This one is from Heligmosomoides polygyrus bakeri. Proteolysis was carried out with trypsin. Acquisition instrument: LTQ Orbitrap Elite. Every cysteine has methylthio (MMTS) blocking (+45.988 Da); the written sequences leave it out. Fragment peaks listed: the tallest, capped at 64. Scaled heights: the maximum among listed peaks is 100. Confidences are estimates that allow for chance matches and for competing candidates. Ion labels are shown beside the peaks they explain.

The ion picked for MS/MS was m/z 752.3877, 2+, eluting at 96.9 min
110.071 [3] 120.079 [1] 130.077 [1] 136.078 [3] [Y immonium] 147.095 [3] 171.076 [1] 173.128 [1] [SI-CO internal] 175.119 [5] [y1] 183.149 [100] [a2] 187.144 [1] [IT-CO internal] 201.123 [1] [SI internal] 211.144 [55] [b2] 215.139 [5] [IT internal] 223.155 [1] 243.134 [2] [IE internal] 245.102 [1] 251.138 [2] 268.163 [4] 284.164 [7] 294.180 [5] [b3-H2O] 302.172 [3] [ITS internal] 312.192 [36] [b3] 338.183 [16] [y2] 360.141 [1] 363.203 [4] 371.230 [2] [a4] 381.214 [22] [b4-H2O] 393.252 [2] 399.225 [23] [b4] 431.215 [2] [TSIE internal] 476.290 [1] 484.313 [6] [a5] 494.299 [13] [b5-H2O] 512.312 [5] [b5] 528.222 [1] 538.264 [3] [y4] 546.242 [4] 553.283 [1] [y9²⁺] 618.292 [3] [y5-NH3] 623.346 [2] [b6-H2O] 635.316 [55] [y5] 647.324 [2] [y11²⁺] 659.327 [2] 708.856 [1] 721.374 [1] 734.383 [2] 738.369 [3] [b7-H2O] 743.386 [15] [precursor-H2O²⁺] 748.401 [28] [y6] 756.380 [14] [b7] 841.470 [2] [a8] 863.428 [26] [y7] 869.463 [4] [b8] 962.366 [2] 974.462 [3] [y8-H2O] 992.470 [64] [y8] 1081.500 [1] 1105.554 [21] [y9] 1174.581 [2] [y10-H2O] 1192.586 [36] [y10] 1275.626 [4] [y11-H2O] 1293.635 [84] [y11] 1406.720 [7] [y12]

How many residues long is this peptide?
Its length is 13 residues.

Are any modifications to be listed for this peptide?
No, there is none to report.

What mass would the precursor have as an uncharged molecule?
Applying (m/z − 1.00728) × 2 yields 1502.761 Da.

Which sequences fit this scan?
{"PITSIEDIPAEYR": "99%"}

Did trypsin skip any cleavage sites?
Zero.

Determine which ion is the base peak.
mz=183.149; ion=a2; description=the first 2 residues (PI), charge 1+, minus CO

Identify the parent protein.
Fatty-acid and retinol-binding protein 1 (HPBE_LOCUS23575, A0A183GLK6), residues 19 to 31.

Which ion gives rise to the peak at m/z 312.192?
The ion b3 gives the peak at m/z 312.192; it corresponds to the first 3 residues (PIT), charge 1+.